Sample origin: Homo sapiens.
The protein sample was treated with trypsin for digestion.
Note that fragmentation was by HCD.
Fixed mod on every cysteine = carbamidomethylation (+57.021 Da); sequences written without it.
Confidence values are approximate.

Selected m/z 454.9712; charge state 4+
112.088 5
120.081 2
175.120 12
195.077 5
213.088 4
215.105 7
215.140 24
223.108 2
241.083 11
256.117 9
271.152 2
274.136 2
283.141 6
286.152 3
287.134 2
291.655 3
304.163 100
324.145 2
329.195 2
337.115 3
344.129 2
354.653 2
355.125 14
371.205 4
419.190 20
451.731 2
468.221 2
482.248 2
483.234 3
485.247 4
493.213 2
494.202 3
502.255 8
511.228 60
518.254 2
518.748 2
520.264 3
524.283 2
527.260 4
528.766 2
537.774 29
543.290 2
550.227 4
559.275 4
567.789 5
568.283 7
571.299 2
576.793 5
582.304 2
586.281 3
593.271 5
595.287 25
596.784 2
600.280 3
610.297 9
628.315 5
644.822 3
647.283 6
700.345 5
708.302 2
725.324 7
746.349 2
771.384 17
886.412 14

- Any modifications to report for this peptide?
  Negative.

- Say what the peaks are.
  R-NH3 immonium = 112.088; y1 = 175.120; int VD = 215.105; b2-H2O = 241.083; b4-H2O++ = 256.117; int NR = 271.152; y2-H2O = 286.152; y2-NH3 = 287.134; y2 = 304.163; y5++ = 324.145; int ATR = 329.195; int PMD = 344.129; b3-H2O = 355.125; int RVD = 371.205; y3 = 419.190; y7++ = 451.731; y12+++ = 482.248; int NRVD = 485.247; y8++ = 502.255; b4-H2O = 511.228; y13+++ = 520.264; b9-H2O++ = 527.260; y9-H2O++ = 528.766; y9++ = 537.774; y4 = 550.227; b10-H2O++ = 576.793; y10-H2O++ = 586.281; y10++ = 595.287; b5-H2O = 610.297; y11++ = 644.822; y5 = 647.283; b6-H2O = 725.324; y6 = 746.349; y13-NH3++ = 771.384

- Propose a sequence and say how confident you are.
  {"EENRVDATRVPMDER": 0.99}